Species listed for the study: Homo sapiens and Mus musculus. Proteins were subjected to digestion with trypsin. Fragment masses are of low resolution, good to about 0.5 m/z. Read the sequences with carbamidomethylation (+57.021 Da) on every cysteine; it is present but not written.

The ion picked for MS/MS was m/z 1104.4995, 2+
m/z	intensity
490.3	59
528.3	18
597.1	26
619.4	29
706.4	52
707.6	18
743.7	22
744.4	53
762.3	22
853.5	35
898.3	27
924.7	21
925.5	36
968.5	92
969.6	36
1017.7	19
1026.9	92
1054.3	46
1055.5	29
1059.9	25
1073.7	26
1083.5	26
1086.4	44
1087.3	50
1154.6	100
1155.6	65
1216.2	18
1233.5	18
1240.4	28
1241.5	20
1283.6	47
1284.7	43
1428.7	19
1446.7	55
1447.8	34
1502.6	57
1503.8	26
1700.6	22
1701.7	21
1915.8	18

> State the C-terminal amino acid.
R, arginine.

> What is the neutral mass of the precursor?
2206.984 Da, calculated as (m/z − 1.00728) × 2.

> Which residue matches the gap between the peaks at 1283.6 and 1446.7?
The gap comes to 163.1. The residue that fits is tyrosine (Y), residue mass 163.1.

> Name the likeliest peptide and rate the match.
(carb)-IEIESFYEGEDFSETLTR
Certainty: 85%
Also possible: something unlisted, probability 15%

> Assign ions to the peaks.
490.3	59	y4
528.3	18	b4
597.1	26	?
619.4	29	y5
706.4	52	y6
707.6	18	?
743.7	22	?
744.4	53	b6-H2O
762.3	22	b6
853.5	35	y7
898.3	27	?
924.7	21	?
925.5	36	b7
968.5	92	y8
969.6	36	y8+i
1017.7	19	?
1026.9	92	y17²⁺
1054.3	46	b8
1055.5	29	?
1059.9	25	?
1073.7	26	?
1083.5	26	a9
1086.4	44	?
1087.3	50	?
1154.6	100	y10
1155.6	65	y10+i
1216.2	18	?
1233.5	18	?
1240.4	28	?
1241.5	20	?
1283.6	47	y11
1284.7	43	y11+i
1428.7	19	y12-H2O
1446.7	55	y12
1447.8	34	y12+i
1502.6	57	b12
1503.8	26	?
1700.6	22	b14-H2O
1701.7	21	b14-H2O+i
1915.8	18	b16-NH3

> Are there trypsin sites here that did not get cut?
No, none.

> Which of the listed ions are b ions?
b4, b6, b7, b8 and b12.